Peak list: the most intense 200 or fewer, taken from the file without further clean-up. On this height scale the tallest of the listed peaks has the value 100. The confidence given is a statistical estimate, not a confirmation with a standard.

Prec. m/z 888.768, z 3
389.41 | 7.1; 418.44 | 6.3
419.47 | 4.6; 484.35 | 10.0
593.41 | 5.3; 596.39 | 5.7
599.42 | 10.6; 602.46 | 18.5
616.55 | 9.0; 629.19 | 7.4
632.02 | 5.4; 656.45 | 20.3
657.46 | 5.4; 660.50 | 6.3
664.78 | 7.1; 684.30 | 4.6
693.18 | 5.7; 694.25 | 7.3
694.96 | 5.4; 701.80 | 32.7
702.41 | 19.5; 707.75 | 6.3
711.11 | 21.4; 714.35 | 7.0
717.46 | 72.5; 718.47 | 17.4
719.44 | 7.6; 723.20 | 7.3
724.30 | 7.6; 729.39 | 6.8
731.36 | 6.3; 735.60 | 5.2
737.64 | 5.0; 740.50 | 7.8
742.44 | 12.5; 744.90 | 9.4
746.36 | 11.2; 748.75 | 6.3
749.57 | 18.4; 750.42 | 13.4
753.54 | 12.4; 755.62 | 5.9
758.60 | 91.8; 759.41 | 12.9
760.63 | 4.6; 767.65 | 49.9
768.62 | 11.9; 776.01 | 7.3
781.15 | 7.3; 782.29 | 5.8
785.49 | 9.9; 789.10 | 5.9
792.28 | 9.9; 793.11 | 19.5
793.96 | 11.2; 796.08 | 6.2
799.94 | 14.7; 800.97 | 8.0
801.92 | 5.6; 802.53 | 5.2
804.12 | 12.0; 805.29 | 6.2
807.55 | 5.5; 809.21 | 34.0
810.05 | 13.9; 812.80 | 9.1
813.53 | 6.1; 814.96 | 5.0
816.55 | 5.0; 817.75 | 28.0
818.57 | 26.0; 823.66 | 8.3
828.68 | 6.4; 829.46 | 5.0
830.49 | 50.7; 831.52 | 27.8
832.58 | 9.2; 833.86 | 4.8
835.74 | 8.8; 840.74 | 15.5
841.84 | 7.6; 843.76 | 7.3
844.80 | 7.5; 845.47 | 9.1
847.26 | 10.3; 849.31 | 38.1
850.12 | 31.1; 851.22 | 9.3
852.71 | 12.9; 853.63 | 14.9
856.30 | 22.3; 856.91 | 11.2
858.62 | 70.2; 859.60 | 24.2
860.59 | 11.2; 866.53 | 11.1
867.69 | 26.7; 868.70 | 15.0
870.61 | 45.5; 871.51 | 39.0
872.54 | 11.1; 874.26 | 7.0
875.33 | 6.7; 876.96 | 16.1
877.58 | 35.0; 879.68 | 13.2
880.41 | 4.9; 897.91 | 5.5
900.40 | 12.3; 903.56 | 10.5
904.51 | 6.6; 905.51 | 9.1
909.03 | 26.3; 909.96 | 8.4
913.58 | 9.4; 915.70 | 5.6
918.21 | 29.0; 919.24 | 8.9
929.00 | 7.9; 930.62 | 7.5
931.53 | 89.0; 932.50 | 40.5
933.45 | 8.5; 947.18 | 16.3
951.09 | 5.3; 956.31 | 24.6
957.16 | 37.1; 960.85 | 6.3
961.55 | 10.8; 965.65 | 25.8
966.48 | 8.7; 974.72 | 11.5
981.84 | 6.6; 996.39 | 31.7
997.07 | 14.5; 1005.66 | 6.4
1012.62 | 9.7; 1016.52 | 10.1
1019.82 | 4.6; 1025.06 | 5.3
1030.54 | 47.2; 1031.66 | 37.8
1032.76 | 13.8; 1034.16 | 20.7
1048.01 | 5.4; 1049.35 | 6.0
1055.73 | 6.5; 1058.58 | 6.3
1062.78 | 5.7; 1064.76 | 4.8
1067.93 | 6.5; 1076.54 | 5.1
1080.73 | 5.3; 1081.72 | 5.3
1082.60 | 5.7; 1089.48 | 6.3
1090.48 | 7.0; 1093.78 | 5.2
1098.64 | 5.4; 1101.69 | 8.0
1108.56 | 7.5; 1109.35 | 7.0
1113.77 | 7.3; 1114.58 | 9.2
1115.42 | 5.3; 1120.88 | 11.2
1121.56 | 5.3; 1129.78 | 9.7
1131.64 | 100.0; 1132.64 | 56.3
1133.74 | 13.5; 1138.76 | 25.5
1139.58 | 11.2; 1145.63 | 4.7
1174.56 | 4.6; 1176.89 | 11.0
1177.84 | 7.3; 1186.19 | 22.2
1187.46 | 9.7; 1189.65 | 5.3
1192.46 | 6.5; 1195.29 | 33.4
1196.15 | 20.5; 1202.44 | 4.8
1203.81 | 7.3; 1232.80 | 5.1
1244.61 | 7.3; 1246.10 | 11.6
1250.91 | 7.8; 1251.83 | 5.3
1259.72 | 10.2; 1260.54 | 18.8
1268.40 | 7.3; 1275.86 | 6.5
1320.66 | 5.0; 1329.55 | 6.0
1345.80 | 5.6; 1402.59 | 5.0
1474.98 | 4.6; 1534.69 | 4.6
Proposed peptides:
#1 ASTGDGDDKNTEQTITVTIDNVLEK 0.99
Mods: none | Theoretical neutral mass: 2663.2774 Da | Explained intensity: 32% | Bonds covered: 12 of 24 | Precursor neutral mass: 2663.282 Da | Order not shown by the fragments: A1-N10, T11-Q13, N21-V22
Peak identities:
y10 1131.64
y8 931.53
y6 717.46
b17-H2O²⁺ 858.62
y10 isotope 1132.64
y7 830.49
b15²⁺ 767.65
y9 1030.54
y8 isotope 932.50
y9 isotope 1031.66
b23²⁺ 1195.29
b14-H2O²⁺ 701.80
b18²⁺ 918.21
y7 isotope 831.52
b17²⁺ 867.69
b22²⁺ 1138.76
b14²⁺ 711.11
y5 602.46
y6 isotope 718.47
y15²⁺ 852.71
b19²⁺ 974.72
b24²⁺ 1259.72
y9-H2O 1012.62
y10-NH3 1114.58
y12 1345.80
y10-NH3 isotope 1115.42

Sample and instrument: The study's record names Bathymodiolus thermophilus and Bathymodiolus azoricus. The sample: material: gill tissue. Peptides were produced with trypsin as the protease. Fragment m/z values are accurate only to about 0.5.